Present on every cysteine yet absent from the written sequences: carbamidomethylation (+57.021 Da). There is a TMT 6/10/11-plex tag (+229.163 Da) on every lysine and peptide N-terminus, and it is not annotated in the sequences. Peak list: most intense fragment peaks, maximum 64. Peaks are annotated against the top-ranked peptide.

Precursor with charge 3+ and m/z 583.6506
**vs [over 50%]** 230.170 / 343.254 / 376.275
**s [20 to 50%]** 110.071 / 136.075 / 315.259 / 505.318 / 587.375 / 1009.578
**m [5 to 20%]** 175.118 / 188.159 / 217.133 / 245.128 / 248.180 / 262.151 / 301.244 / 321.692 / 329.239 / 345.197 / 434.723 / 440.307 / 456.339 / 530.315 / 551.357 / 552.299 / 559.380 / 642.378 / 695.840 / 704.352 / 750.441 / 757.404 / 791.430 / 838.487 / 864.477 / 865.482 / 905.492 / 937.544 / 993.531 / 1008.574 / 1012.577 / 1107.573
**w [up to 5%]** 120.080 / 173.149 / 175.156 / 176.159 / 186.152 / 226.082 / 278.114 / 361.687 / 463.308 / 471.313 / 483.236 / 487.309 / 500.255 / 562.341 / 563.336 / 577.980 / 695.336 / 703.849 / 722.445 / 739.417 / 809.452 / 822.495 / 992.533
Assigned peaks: y1 +K at 376.28, y2 +E at 505.32, y3 +H at 642.38, y3++ at 321.69, y4 +D at 757.40, y6++ +NQ at 500.26, y9++ +PFY at 703.85, b1 +L at 343.25, b2 +P at 440.31, b3 +F at 587.38, b4 +Y at 750.44, b5 +N at 864.48, b6 +Q at 992.53, b7 +D at 1107.57, y2-H2O at 487.31, y5-NH3++ at 434.72, y9-NH3++ at 695.34, a1 at 315.26, a3 at 559.38, a4 at 722.45, prec-NH3+++ at 577.98, int. PF-CO at 217.13, int. PF at 245.13, int. YN at 278.11, Imm-H at 110.07, Imm-F at 120.08, Imm-Y at 136.08, whole tag at 230.17, y9-NH3++ 13C at 695.84, y9++ 13C at 704.35, b5 13C at 865.48
Peptide: LPFYNQDHEK
Match confidence: 0.99
PTMs: only the fixed ones | Elemental formula: C75[13C]8H123N17[15N]2O22 | Share of listed intensity explained: 69% | Observed mass: 1747.930 Da | Residues the ladder does not order: none

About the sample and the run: Organisms in this study: Homo sapiens and Mus musculus. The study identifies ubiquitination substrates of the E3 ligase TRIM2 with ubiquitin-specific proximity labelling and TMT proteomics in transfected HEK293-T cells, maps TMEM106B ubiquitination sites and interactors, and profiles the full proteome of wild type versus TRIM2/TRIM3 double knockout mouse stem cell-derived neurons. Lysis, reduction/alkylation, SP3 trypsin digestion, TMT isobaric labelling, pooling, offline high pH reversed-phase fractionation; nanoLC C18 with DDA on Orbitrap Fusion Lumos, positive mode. Conditions of this sample: method: TMT isobaric labelling, high pH reversed-phase fractionation, nanoLC-MS/MS DDA; fraction: fraction 3. The digesting enzyme was trypsin. Fragmented using HCD.